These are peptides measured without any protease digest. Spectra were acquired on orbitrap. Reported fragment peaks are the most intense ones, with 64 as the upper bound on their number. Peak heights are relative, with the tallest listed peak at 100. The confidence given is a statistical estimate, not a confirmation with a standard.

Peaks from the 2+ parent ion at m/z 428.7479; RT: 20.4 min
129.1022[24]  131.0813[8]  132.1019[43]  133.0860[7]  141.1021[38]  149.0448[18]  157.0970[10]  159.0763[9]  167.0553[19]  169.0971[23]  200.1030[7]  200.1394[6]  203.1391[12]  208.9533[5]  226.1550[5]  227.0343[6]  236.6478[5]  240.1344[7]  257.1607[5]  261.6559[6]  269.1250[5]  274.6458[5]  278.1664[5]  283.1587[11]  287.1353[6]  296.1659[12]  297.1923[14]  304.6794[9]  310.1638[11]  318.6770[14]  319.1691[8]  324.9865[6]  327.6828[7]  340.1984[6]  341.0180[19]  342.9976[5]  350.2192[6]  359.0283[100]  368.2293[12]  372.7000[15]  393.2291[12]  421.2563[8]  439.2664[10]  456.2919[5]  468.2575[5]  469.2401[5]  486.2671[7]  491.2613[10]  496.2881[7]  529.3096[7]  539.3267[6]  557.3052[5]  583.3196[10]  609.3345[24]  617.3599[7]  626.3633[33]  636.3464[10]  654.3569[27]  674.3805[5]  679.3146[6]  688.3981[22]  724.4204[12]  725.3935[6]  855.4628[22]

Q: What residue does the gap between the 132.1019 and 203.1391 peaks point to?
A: The difference is 71.0372, which corresponds to alanine (A), residue mass 71.0371.

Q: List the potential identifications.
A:
* APAKAQSAL [firm, 99%]

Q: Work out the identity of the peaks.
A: y1 (132.1019); a2 (141.1021); a7 (626.3633); b7 (654.3569); b2 (169.0971); y7 (688.3981); b7-H2O(2+) (318.6770); int(PAK) (297.1923); y2 (203.1391); b4 (368.2293); y8(2+) (393.2291); b7-H2O (636.3464); b5 (439.2664); int(PAKAQS) (583.3196); b7-NH3(2+) (319.1691); b5-H2O (421.2563); int(PAKAQ) (496.2881); y6 (617.3599); b3 (240.1344); b7(2+) (327.6828); b8 (725.3935); int(AQS) (287.1353); b4-H2O (350.2192); int(AQS-H2O) (269.1250)